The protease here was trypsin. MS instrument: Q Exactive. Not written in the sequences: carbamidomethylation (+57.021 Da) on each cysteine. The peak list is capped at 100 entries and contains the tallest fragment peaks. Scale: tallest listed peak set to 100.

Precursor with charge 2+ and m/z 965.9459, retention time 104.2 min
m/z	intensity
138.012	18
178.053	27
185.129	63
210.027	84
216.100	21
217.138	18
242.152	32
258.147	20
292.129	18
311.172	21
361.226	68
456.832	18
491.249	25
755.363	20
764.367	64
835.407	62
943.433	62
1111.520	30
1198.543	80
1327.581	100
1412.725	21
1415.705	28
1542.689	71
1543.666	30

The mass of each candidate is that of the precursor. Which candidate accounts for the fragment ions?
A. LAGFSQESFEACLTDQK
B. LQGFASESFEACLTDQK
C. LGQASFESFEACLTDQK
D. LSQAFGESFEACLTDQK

Option A: LAGFSQESFEACLTDQK. Matched fragment ions of the b and y series: 9 for A, 7 for B, 6 for C and 6 for D.

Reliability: 99%
Peak annotations: 1327.581 [b12] | 1198.543 [y10] | 1542.689 [y13] | 764.367 [y6] | 185.129 [b2] | 835.407 [y7] | 242.152 [b3] | 1111.520 [y9] | 491.249 [y4] | 216.100 [int(SQ)] | 258.147 [y2-NH3] | 292.129 [int(GFS)]